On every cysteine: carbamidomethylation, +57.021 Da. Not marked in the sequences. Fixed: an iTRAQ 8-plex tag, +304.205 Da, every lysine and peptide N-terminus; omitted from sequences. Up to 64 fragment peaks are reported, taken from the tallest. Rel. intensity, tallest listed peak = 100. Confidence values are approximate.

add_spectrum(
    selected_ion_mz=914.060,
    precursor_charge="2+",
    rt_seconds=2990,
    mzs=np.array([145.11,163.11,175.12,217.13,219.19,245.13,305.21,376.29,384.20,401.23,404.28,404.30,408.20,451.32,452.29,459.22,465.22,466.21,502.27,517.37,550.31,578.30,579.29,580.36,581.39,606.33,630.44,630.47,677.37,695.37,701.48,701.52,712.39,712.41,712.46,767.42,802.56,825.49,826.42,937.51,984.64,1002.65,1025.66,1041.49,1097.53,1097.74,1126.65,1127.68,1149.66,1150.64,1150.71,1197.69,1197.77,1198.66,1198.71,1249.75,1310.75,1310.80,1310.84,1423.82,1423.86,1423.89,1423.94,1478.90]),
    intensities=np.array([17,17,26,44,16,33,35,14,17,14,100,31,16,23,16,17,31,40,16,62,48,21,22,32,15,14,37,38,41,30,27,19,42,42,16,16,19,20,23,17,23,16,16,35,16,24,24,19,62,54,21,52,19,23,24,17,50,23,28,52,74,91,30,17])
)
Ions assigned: 175.12 [y1 +R], 502.27 [y4 +TPE], 712.39 [y6 +PI], 825.49 [y7 +I], 1126.65 [y10 +TLS], 1197.69 [y11 +A], 1310.75 [y12 +L], 1423.86 [y13 +L], 404.28 [b1 +V], 517.37 [b2 +L], 630.44 [b3 +L], 701.48 [b4 +A], 1002.65 [b7 +TLS], 695.37 [y6-NH3], 984.64 [b7-H2O], 1097.74 [b8-H2O], 376.29 [a1], 305.21 [whole tag]
Peptide: VLLATLSIPITPER
Probability: 0.99
Calculated monoisotopic mass: 1826.1184 Da
Bonds covered: 8 of 13
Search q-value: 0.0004
Protein's organism: Felis catus
Neutral mass: 1826.105 Da

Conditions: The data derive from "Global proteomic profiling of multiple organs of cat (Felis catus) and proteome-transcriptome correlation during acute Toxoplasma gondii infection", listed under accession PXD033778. Derived from Felis catus. Recorded for this sample: time: 7 days post-infection. Proteolysis was carried out with trypsin. Measured on TripleTOF 5600.